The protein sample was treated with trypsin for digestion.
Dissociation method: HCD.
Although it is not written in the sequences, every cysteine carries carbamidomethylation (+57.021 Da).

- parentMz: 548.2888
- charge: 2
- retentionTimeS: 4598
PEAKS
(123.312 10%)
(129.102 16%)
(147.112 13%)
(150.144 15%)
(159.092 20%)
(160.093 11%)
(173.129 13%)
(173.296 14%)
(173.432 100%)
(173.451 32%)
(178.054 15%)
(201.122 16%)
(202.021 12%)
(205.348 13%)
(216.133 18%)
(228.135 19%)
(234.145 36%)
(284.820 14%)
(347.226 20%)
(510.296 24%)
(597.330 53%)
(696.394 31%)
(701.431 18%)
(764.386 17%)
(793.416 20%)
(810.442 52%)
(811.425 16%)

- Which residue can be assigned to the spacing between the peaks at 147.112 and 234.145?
  It works out to 87.033, which fits serine (S) (residue mass 87.032).

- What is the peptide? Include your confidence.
  GDLNVSYLSK
Match confidence: secure

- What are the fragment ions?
  147.112 -> y1; 234.145 -> y2; 347.226 -> y3; 510.296 -> y4; 597.330 -> y5; 696.394 -> y6; 810.442 -> y7; 129.102 -> y1-H2O; 216.133 -> y2-H2O; 793.416 -> y7-NH3; 173.129 -> int(LS-CO); 201.122 -> int(LS); 228.135 -> int(LN)

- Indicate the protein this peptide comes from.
  T-complex protein 11 (Tcp11, Q01755), residues 216 to 225.